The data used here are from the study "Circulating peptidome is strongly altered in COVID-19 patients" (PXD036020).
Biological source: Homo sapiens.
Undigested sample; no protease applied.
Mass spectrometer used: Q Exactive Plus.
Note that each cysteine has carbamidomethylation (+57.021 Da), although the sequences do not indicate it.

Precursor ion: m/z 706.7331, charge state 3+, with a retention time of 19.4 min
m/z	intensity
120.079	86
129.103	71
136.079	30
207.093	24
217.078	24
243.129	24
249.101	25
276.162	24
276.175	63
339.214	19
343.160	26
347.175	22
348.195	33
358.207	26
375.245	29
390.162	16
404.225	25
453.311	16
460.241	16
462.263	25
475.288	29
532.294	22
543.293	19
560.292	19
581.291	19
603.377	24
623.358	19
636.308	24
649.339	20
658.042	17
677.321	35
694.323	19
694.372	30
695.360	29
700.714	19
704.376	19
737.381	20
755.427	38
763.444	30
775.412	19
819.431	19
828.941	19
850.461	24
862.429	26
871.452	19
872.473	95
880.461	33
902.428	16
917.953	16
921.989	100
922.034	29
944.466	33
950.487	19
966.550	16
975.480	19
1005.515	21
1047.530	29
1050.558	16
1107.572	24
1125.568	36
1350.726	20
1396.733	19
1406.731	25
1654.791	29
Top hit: FKVSFLSALEEYTKKLNT (prob. 90%)
Modified residues: none | Cleavages seen: 9 of 17 | Protein: Apolipoprotein A-I (APOA1, P02647) | Position in protein: 249-266 | Species: Homo sapiens | Observed mass: 2117.177 Da | Residues whose order the peaks leave open: F1-K2, S7-A8, E10-T13, K15-T18
Interpreted peaks: 475.288 (y_4); 603.377 (y_5); 1125.568 (y_9); 1396.733 (y_12); 755.427 (y_13^2); 828.941 (y_14^2); 872.473 (y_15^2); 921.989 (y_16^2); 276.175 (b_2); 375.245 (b_3); 462.263 (b_4); 880.461 (b_8); 217.078 (y_2-17); 850.461 (y_7-17); 1107.572 (y_9-18); 358.207 (b_3-17); 700.714 (precursor-18^3); 348.195 (int SFL); 120.079 (immonium F)